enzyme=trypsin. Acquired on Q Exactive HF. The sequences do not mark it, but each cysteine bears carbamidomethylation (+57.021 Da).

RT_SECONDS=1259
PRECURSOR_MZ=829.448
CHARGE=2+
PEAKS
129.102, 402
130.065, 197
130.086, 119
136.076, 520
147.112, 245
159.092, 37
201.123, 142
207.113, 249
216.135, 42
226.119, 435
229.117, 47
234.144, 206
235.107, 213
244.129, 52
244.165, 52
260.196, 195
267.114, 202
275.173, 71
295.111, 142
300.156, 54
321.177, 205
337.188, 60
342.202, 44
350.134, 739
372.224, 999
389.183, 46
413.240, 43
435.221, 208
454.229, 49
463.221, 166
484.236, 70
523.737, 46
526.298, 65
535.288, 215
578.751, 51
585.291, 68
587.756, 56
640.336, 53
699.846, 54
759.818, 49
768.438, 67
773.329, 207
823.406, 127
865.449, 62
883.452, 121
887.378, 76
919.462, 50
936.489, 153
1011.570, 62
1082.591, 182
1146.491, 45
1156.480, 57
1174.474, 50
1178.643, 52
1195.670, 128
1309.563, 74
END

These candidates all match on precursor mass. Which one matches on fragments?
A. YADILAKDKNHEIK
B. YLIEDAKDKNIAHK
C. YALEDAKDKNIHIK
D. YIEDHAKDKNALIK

Result: A, YADILAKDKNHEIK.

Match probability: 0.99
Peak assignments:
y1	147.11
y2	260.20
y4	526.30
y5	640.34
y6	768.44
y7	883.45
y8	1011.57
y9	1082.59
y10	1195.67
b2	235.11
b3	350.13
b4	463.22
b12++	699.85
y1-H2O	129.10
y1-NH3	130.09
y7-H2O	865.45
y10-NH3	1178.64
a2	207.11
a4	435.22
internal ADI	300.16
internal DIL	342.20
internal KDK	372.22
internal ADIL	413.24
immonium Y	136.08